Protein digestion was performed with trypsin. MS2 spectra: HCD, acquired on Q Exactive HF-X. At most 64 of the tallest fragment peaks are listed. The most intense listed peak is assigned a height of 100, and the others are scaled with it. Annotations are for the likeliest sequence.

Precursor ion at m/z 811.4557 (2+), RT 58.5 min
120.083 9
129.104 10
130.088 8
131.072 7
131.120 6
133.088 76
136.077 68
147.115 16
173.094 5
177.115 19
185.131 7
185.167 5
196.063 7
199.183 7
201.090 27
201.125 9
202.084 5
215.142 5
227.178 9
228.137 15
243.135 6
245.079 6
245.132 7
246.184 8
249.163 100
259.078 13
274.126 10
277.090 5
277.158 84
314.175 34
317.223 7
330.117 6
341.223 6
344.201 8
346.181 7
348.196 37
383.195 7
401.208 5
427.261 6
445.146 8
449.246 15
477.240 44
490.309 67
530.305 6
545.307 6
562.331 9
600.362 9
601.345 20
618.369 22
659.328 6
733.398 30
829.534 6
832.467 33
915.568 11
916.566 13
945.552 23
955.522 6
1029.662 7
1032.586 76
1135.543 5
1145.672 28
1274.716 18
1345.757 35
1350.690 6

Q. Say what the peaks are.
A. 120.083 = imm. F, 129.104 = y1-H2O, 130.088 = y1-NH3, 136.077 = imm. Y, 147.115 = y1, 173.094 = int. AE-CO, 185.131 = int. LA, 201.090 = int. AE, 201.125 = int. IS, 215.142 = int. EI-CO, 243.135 = int. EI, 245.132 = int. PF, 246.184 = y2, 249.163 = a2, 277.158 = b2, 314.175 = int. LAE, 344.201 = int. PFV, 348.196 = b3, 401.208 = int. AEIS, 427.261 = int. LAEI, 449.246 = a4, 477.240 = b4, 490.309 = y4, 601.345 = y5-NH3, 618.369 = y5, 733.398 = y6, 832.467 = y7, 945.552 = y8, 1032.586 = y9, 1145.672 = y10, 1274.716 = y11, 1345.757 = y12

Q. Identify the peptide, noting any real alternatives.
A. YLAEISLVDQPFVK
Reliability: 99%
Competing matches: nothing close

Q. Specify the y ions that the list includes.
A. y1, y2, y4, y5, y6, y7, y8, y9, y10, y11 and y12.

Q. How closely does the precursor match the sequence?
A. From the calculated m/z, 811.4454, an error of +12.7 ppm follows.

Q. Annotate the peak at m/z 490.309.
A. The peak at m/z 490.309 is y4: the last 4 residues (PFVK), charge 1+.

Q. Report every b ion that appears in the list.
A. b2, b3 and b4.